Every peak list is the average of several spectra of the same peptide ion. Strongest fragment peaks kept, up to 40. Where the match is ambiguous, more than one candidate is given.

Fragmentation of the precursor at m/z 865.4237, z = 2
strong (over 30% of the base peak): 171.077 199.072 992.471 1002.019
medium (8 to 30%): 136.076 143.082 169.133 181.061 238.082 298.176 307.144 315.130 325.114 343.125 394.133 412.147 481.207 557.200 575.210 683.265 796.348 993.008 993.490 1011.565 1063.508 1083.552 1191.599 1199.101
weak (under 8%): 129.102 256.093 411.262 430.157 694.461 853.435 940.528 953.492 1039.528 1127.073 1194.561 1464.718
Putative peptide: M(+15.99)M(+15.99)SPNADWAPVLPIR
Reliability: low, 60%
Peak assignments:
575.210  b5-H2O
694.461  y6

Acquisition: This one is from Escherichia coli. Ions fragmented via HCD.